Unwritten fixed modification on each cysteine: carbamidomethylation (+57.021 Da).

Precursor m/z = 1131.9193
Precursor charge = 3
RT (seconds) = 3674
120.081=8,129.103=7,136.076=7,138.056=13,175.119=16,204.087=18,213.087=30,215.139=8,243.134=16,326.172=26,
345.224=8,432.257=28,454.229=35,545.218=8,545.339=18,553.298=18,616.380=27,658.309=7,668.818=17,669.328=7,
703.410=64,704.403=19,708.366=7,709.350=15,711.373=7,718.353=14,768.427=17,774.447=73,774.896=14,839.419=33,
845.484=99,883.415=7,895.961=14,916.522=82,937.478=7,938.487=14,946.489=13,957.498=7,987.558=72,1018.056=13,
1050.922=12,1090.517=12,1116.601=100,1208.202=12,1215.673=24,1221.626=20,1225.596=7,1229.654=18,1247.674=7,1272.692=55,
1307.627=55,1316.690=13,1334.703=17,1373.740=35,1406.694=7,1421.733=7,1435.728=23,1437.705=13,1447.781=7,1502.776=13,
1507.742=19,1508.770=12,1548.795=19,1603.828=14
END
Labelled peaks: 175.119 y1; 213.087 b2; 215.139 internal LT; 243.134 internal LE; 326.172 b3; 345.224 y3; 432.257 y4; 454.229 b4; 545.339 y5; 553.298 b5; 616.380 y6; 668.818 b12^2; 703.410 y7; 709.350 b13-18^2; 711.373 b7; 718.353 b13^2; 774.447 y8; 774.896 b14^2; 839.419 b15^2; 845.484 y9; 895.961 b16^2; 916.522 y10; 937.478 b17-18^2; 946.489 b17^2; 987.558 y11; 1116.601 y12; 1215.673 y13; 1272.692 y14; 1373.740 y15; 1502.776 y16; 1548.795 b14; 1603.828 y17
Proposed peptide: PDLQVSAMQHQTVLELTETGVEAAAASAISVAR
Reliability: 0.99
Calculated monoisotopic mass: 3392.7246 Da | Error: +3.4 ppm | Matched intensity: 71% | Bond coverage: 25 of 32 | Source protein: Plasma protease C1 inhibitor (SERPING1, P05155) | Location: 434-466 | Taxon: Homo sapiens

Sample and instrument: The sample originates from Homo sapiens. MS2 fragmentation method: HCD.